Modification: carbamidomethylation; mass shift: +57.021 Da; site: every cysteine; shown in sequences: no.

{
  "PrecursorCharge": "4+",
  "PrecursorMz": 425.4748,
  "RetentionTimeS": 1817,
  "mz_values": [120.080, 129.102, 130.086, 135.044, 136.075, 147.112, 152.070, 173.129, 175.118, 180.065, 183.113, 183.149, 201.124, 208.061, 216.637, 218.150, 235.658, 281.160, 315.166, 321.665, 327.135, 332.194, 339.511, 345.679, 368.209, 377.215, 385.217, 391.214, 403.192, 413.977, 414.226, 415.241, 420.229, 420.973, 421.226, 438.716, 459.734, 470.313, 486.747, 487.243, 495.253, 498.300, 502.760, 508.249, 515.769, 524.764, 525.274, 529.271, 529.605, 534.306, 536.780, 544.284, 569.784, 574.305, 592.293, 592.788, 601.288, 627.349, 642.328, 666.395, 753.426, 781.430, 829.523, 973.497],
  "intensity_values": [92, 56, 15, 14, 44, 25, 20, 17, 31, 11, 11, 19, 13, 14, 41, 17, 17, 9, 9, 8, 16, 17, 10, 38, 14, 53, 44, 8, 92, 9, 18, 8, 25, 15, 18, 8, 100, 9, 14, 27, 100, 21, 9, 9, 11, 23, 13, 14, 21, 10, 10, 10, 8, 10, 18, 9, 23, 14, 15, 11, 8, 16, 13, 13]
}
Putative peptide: IRDLET[Dehydrated]ALDEETRR
Confidence: 0.90
Modifications: dehydration on T6
Error: +0.3 ppm
Share of listed intensity explained: 48%
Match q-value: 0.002
Protein's organism: Caenorhabditis elegans
Measured neutral mass: 1697.870 Da
Ion assignments:
| m/z | ion |
|---|---|
| 175.118 | y1 |
| 216.637 | y3++ |
| 281.160 | y4++ |
| 345.679 | y5++ |
| 385.217 | b3 |
| 391.214 | b7++ |
| 403.192 | y6++ |
| 415.241 | y3-NH3 |
| 420.973 | p-H2O++++ |
| 421.226 | p-NH3++++ |
| 459.734 | y7++ |
| 486.747 | y8-NH3++ |
| 495.253 | y8++ |
| 498.300 | b4 |
| 529.271 | y13+++ |
| 529.605 | y13+++ isotope |
| 536.780 | y9++ |
| 544.284 | y4-NH3 |
| 569.784 | b10++ |
| 592.293 | y10-H2O++ |
| 592.788 | y10-NH3++ |
| 601.288 | y10++ |
| 627.349 | b5 |
| 753.426 | a7 |
| 781.430 | b7 |

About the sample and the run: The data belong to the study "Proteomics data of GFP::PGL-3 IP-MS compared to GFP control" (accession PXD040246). Species: Caenorhabditis elegans. Experimental condition: material: embryos; treatment: heat stress (26 °C); extract: GFP-Trap immunoprecipitation. enzyme=trypsin. The spectra come from Orbitrap Exploris 480, and fragmentation was by HCD.